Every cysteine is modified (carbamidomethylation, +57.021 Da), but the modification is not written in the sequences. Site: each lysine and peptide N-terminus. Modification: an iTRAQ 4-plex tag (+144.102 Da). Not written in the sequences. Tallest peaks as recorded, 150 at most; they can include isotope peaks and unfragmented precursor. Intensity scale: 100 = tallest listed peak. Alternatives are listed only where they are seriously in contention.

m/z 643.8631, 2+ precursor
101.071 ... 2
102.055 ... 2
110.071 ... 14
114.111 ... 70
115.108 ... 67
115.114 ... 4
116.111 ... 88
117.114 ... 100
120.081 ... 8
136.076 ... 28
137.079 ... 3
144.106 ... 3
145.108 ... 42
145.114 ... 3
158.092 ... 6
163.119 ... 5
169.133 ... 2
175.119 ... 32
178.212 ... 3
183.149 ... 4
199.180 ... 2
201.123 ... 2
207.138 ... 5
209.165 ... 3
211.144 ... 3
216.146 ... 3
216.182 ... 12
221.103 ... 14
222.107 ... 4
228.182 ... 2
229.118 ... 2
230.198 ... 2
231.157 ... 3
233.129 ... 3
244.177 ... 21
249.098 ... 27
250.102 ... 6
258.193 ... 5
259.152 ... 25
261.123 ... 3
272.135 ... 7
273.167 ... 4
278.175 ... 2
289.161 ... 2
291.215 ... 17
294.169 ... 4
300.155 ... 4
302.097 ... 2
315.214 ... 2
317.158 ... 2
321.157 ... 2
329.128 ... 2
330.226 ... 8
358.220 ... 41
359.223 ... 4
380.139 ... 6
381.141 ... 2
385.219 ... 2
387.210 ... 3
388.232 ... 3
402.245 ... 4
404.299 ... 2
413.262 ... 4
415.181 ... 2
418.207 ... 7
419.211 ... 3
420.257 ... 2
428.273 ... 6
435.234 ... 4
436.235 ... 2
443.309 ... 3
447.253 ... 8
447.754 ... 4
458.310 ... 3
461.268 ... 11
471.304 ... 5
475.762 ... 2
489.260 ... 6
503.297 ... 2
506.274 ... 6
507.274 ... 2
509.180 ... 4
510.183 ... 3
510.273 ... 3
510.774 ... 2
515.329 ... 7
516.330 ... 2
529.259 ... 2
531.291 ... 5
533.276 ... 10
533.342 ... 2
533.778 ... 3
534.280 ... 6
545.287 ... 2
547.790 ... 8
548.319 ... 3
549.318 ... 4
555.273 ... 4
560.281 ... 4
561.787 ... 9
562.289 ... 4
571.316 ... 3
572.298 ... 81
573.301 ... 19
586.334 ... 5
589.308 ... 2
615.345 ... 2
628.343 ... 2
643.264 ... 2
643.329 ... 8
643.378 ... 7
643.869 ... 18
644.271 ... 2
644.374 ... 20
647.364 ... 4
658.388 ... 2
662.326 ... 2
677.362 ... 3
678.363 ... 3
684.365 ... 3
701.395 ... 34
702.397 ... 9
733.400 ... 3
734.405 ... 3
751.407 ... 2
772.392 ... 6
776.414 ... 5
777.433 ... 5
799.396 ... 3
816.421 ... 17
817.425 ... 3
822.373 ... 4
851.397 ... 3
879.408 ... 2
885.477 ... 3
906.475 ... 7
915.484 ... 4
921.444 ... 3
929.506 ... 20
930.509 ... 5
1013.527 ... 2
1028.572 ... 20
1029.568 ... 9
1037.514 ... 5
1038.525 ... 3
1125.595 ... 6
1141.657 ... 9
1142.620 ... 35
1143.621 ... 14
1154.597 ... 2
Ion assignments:
175.119 y1
289.161 y2
402.245 y3
515.329 y4
701.395 y6
816.421 y7
929.506 y8
1028.572 y9
259.152 b1
358.220 b2
471.304 b3
586.334 b4
772.392 b6
885.477 b7
158.092 y1-NH3
272.135 y2-NH3
385.219 y3-NH3
684.365 y6-NH3
799.396 y7-NH3
506.274 y9-NH3²⁺
231.157 a1
330.226 a2
443.309 a3
300.155 internal GEL
302.097 internal DGE
415.181 internal LDGE
102.055 imm(E)
145.108 cleaved tag
114.111 reporter
115.108 reporter
115.114 reporter
116.111 reporter
117.114 reporter
359.223 b2 M+1
516.330 y4 M+1
702.397 y6 M+1
817.425 y7 M+1
930.509 y8 M+1
1029.568 y9 M+1
Sequences that fit:
#1 NVLDGELLNR: 0.99
Mods: only the fixed ones
Formula: C52[13C]3H95N16[15N]O18
Error: +0.3 ppm
Intensity explained: 50%
Bonds covered: 8 of 9
Protein: Cleavage and polyadenylation specificity factor subunit 1 (Cpsf1, Q9EPU4)
Position in protein: 1395-1404
Organism: Mus musculus

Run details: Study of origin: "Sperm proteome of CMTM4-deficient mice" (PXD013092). The sample under study is from Mus musculus. Experimental condition: material: sperm; itraq mix: Cmtm4 knockout and wild type. The protein sample was treated with trypsin for digestion. Instrument | Q Exactive.